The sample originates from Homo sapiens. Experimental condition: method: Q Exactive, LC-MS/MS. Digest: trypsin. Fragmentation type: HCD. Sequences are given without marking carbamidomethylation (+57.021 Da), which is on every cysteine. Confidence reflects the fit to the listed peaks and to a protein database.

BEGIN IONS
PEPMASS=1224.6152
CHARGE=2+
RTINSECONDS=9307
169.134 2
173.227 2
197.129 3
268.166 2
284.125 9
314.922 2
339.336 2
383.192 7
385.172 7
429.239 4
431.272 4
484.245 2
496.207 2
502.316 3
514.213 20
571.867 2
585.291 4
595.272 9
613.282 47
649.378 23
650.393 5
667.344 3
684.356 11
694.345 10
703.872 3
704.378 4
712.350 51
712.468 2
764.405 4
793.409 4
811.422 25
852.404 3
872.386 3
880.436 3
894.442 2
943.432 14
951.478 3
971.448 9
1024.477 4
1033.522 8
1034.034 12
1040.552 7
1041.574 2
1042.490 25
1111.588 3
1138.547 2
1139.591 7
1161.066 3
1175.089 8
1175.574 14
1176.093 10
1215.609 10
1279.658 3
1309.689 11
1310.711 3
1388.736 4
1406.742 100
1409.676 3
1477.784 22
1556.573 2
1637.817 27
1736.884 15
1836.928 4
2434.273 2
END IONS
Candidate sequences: {"VPADTEVVCAPPTAYIDFARQK": "near certain"}
Theoretical neutral mass: 2447.2155 Da
Precursor mass error: +0.1 ppm
Intensity explained: 81%
Backbone bonds with an ion: 17 of 21
From protein: Triosephosphate isomerase (TPI1, P60174)
Protein positions: 34-55
Neutral mass: 2447.216 Da
Order not shown by the fragments: P12-T13, Y15-I16, R20-K22
Peak assignments: [(169.134, "a2"), (197.129, "b2"), (268.166, "b3"), (284.125, "int PAD"), (383.192, "b4"), (385.172, "int PADT"), (431.272, "y3"), (484.245, "b5"), (502.316, "y4"), (514.213, "int PADTE"), (585.291, "a6"), (595.272, "b6-H2O"), (613.282, "b6"), (649.378, "y5"), (684.356, "a7"), (694.345, "b7-H2O"), (703.872, "y12^2"), (704.378, "y12^2 M+1"), (712.350, "b7"), (764.405, "y6"), (793.409, "b8-H2O"), (811.422, "b8"), (971.448, "b9"), (1024.477, "b10-H2O"), (1033.522, "y18^2"), (1040.552, "y8"), (1042.490, "b10"), (1111.588, "y9"), (1175.089, "y21^2"), (1215.609, "precursor-H2O^2"), (1309.689, "y11"), (1388.736, "y12-H2O"), (1406.742, "y12"), (1477.784, "y13"), (1637.817, "y14"), (1736.884, "y15")]